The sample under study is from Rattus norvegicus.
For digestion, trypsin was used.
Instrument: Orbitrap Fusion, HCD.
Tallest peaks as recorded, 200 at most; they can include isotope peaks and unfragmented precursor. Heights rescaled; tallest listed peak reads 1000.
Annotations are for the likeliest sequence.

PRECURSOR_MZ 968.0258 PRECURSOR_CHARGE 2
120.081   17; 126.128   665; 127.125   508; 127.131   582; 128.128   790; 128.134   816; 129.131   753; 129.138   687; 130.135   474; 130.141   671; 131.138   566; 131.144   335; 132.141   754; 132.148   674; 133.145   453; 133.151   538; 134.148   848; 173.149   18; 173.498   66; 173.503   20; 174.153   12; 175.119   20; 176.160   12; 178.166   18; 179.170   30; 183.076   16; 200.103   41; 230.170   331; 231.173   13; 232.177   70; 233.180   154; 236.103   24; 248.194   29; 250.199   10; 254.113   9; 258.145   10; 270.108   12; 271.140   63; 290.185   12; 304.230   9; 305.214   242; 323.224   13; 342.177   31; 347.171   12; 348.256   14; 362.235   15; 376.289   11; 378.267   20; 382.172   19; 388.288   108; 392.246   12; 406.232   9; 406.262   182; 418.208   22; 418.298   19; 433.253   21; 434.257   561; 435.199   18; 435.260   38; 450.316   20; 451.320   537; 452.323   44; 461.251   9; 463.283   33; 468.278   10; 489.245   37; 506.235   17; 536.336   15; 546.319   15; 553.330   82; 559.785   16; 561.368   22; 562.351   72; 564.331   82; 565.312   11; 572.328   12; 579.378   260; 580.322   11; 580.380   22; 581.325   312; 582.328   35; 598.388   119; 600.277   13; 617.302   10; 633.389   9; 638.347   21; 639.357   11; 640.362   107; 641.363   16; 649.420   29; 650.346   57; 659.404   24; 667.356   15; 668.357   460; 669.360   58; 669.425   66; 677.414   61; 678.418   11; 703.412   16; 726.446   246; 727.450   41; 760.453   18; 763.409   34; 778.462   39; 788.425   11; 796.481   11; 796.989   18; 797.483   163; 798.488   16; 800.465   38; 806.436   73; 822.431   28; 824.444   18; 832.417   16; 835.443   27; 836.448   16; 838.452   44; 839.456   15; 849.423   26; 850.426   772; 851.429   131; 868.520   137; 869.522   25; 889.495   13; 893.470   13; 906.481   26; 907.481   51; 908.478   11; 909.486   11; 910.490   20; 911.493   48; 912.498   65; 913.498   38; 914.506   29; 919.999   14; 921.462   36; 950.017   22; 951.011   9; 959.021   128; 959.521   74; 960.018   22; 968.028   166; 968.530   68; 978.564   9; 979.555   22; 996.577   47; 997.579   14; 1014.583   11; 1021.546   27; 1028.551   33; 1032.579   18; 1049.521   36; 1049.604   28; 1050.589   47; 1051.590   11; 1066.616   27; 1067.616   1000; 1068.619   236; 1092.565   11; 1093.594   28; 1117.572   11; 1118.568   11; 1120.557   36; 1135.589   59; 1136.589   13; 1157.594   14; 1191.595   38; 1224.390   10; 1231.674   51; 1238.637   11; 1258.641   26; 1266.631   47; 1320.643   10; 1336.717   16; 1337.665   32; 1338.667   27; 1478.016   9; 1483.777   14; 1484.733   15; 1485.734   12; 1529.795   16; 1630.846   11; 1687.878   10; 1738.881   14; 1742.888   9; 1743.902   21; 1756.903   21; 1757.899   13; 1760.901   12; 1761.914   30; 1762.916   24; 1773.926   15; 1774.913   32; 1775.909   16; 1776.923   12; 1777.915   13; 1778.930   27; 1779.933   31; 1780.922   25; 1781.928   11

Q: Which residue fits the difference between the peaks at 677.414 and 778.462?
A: A gap of 101.048 fits threonine (T), residue mass 101.048.

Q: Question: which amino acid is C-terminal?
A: It is lysine (K).

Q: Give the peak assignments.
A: 120.081 is imm. F; 126.128 is reporter; 127.125 is reporter; 127.131 is reporter; 128.128 is reporter; 128.134 is reporter; 129.131 is reporter; 129.138 is reporter; 130.135 is reporter; 130.141 is reporter; 131.138 is reporter; 131.144 is reporter; 132.141 is reporter; 132.148 is reporter; 133.145 is reporter; 133.151 is reporter; 134.148 is reporter; 305.214 is cleaved tag; 378.267 is a1; 406.262 is b1; 451.320 is y1; 452.323 is y1 iso1; 463.283 is b2; 536.336 is a3; 546.319 is b3-18; 564.331 is b3; 580.380 is y2-18; 598.388 is y2; 649.420 is a4; 659.404 is b4-18; 669.425 is y3; 677.414 is b4; 678.418 is b4 iso1; 760.453 is b5-18; 778.462 is b5; 800.465 is y4; 889.495 is b6-18; 959.021 is parent-18(2+); 959.521 is parent-18(2+) iso1; 960.018 is parent-18(2+) iso2; 968.028 is parent(2+); 968.530 is parent(2+) iso1; 1021.546 is b7; 1028.551 is y6; 1117.572 is b8-18; 1118.568 is b8-18 iso1; 1135.589 is b8; 1136.589 is b8 iso1; 1157.594 is y7; 1238.637 is a9; 1258.641 is y8; 1266.631 is b9; 1320.643 is b10-17; 1337.665 is b10; 1338.667 is b10 iso1; 1484.733 is b11; 1485.734 is b11 iso1; 1529.795 is y11

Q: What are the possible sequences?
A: [TMTpro]-TGTLTENNMAFK[TMTpro] (99%)

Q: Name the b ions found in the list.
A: b1, b2, b3, b4, b5, b7, b8, b9, b10 and b11.

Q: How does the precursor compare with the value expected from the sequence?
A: Taking 968.0287 as the calculated m/z, the error equals -3.0 ppm.

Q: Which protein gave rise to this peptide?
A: Phospholipid-transporting ATPase (Atp11a, D4A7K5), residues 416 to 427; number of other genes with the same peptide: 1.